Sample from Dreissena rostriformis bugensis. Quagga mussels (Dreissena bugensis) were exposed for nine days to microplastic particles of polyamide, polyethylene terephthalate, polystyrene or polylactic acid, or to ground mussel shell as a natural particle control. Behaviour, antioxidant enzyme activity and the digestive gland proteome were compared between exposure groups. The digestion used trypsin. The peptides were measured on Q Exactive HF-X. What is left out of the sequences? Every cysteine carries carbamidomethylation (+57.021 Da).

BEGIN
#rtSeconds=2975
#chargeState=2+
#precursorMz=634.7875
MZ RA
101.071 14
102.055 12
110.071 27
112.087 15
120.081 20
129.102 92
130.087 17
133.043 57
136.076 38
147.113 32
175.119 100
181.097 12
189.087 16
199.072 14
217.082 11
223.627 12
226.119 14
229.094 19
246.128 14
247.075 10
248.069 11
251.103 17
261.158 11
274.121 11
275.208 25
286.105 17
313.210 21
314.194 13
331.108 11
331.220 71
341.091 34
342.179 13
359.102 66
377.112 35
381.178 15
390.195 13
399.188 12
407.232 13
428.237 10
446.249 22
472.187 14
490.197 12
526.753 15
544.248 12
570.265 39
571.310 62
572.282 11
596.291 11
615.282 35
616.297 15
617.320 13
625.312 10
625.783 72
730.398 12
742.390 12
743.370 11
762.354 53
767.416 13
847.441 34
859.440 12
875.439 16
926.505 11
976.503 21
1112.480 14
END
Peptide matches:
- ESCLFADDRR (very high)
PTMs: only the fixed ones | Mass error: -0.9 ppm | Matched intensity: 53% | Bonds covered: 7 of 9 | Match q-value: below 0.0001
Fragment matches: a1 102.055, imm(R-NH3) 112.087, imm(F) 120.081, imm(C(cam)) 133.043, y1 175.119, a2 189.087, b2-H2O 199.072, b2 217.082, internal CL-CO 246.128, internal SC 248.069, internal LF 261.158, internal CL 274.121, y2-H2O 313.210, y2-NH3 314.194, y2 331.220, b3-H2O 359.102, b3 377.112, y6++ 390.195, y3-H2O 428.237, y3 446.249, b4-H2O 472.187, b4 490.197, y8++ 526.753, y4-NH3 544.248, y9++ 570.265, y5-NH3 615.282, prec-H2O++ 625.783, y6-NH3 762.354, y7-NH3 875.439